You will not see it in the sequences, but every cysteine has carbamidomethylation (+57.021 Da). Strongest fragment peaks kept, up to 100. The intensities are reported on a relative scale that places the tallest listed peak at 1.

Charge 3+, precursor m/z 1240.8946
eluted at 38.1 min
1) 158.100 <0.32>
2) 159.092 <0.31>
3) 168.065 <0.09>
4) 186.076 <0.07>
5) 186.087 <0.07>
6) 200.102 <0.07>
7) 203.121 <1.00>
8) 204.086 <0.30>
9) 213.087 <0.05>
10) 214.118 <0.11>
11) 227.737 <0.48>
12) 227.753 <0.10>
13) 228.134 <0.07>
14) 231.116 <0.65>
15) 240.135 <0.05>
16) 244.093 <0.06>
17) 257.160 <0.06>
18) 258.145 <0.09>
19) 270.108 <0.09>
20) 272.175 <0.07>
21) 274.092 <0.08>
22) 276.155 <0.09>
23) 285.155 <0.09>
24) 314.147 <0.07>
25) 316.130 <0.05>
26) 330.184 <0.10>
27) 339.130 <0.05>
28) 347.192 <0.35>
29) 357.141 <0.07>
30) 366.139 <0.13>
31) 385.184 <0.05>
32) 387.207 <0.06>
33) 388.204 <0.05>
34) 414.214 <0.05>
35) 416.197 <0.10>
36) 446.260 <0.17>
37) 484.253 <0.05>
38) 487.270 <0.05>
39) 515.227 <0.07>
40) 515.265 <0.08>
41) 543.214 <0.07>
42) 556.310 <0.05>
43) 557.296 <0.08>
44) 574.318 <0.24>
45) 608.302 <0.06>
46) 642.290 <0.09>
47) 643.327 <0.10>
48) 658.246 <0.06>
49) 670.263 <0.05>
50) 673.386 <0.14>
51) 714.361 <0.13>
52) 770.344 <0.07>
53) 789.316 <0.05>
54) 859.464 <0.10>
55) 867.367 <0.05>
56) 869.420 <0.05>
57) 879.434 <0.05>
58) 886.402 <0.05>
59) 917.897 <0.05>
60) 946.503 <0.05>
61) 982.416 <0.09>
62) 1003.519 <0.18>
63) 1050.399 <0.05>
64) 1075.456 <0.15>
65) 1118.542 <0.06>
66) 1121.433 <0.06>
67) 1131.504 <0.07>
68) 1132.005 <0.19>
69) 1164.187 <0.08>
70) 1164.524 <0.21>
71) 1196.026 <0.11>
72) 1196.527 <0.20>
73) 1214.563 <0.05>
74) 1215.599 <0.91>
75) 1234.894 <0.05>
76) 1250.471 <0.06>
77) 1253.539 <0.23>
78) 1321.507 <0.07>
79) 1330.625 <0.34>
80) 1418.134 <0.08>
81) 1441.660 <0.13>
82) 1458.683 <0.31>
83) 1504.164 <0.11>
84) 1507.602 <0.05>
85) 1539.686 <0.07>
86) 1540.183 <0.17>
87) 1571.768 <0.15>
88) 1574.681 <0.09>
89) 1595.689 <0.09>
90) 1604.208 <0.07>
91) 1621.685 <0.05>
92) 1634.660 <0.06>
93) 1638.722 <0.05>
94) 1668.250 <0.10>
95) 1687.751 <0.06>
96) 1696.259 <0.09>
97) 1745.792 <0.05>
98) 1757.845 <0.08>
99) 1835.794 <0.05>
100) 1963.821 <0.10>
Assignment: MVVGGAQAGDSGTYHCTAAEWIQDPDGSWVQVAEK - very strong, 99%
Modifications: only the fixed ones | Mass error: -0.0 ppm | Intensity explained: 73% | Bond coverage: 23 of 34 | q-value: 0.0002 | Measured neutral mass: 3719.662 Da
Interpreted peaks:
y_2 276.155
y_3 347.192
y_4 446.260
y_5 574.318
y_6 673.386
y_7 859.464
y_8 946.503
y_9 1003.519
y_10 1118.542
y_11 1215.599
y_11++ 608.302
y_12 1330.625
y_13 1458.683
y_14 1571.768
y_15 1757.845
y_15++ 879.434
y_25++ 1418.134
y_27++ 1504.164
y_28++ 1539.686
y_32++ 1696.259
y_33++ 1745.792
y_33+++ 1164.187
b_2 231.116
b_3 330.184
b_4 387.207
b_6 515.265
b_7 643.327
b_8 714.361
b_10 886.402
b_13 1131.504
b_19++ 917.897
b_20 1963.821
b_20++ 982.416
b_21++ 1075.456
b_22++ 1132.005
b_23++ 1196.026
b_24++ 1253.539
b_32++ 1687.751
y_2-H2O 258.145
y_5-H2O 556.310
y_5-NH3 557.296
y_13-NH3 1441.660
a_2 203.121
a_6 487.270
prec-H2O+++ 1234.894
internal GGA 186.087
internal AQ 200.102
internal DP 213.087
internal VGG 214.118
internal VQ 228.134
internal QD 244.093
internal PDG 270.108
internal VGGA 285.155
internal GGAQ 314.147
internal EW 316.130
internal PDGS 357.141
internal WVQ 414.214
internal PDGSWV 642.290
immonium W 159.092
y_33+++ isotope 1164.524
b_23++ isotope 1196.527
y_28++ isotope 1540.183

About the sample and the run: Cleaved with trypsin. Spectra were acquired by HCD fragmentation.